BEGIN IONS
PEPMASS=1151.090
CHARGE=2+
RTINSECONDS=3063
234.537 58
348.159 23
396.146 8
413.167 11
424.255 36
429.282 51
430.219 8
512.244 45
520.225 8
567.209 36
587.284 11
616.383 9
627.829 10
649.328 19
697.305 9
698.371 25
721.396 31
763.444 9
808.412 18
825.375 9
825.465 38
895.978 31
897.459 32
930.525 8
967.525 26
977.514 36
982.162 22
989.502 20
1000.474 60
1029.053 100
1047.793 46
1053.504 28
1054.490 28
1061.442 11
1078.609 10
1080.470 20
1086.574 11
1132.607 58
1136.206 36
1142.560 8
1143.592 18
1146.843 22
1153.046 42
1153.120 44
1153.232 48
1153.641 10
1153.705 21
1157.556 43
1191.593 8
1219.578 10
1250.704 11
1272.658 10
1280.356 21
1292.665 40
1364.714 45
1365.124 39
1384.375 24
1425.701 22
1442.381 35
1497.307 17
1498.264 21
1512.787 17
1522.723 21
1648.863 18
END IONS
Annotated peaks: 616.383 -> y5, 763.444 -> y6, 1078.609 -> y9, 1029.053 -> y19^2+, 1086.574 -> y20^2+, 413.167 -> b4, 512.244 -> b5, 697.305 -> b7, 825.375 -> b8, 1053.504 -> b10, 1142.560 -> parent-NH3^2+
Peptide matches:
  (+42.01)-SDPAVNAQLDGIISDFEALKR (prob. 90%)
Chemical formula: C100H161N27O35 | Calculated monoisotopic mass: 2300.1648 Da | Matched intensity: 15% | Protein: Septin 9 (SEPTIN9, A0AC11C0N8) | Protein positions: 2-22 | Precursor neutral mass: 2300.165 Da

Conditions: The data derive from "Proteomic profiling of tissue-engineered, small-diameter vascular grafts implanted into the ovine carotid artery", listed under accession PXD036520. The sample material stems from Ovis aries. The enzyme used for digestion was trypsin. Instrument used: timsTOF Pro.